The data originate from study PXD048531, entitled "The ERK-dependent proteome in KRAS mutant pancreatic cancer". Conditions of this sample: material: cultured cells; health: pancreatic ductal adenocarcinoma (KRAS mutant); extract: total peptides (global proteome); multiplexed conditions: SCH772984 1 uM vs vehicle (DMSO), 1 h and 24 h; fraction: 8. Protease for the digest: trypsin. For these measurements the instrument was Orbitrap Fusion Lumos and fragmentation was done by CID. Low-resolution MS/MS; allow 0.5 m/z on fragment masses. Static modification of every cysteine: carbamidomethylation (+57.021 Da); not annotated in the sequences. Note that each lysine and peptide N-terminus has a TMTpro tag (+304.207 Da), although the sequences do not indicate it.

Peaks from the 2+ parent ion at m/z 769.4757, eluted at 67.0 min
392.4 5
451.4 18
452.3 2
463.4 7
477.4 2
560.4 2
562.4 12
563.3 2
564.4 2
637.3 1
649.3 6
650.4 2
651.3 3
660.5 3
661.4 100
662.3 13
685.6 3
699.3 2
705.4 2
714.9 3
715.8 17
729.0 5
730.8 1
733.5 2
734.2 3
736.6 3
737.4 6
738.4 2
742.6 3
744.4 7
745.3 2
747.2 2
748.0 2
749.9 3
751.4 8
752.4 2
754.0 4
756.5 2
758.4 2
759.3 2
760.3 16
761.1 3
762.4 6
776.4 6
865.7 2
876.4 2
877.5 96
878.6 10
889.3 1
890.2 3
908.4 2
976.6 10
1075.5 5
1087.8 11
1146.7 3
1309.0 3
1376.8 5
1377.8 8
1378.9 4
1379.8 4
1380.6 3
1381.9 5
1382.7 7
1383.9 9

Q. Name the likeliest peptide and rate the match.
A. SAVSLDPIK
Posterior probability: 99%

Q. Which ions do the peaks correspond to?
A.
- 451.4: y_1
- 661.4: y_3
- 776.4: y_4
- 976.6: y_6
- 1146.7: y_8
- 463.4: b_2
- 562.4: b_3
- 649.3: b_4
- 762.4: b_5
- 877.5: b_6
- 1087.8: b_8
- 744.4: b_5-H2O
- 760.3: prec-H2O(2+)
- 452.3: y_1+i
- 563.3: b_3+i
- 650.4: b_4+i
- 662.3: y_3+i
- 745.3: b_5-H2O+i
- 878.6: b_6+i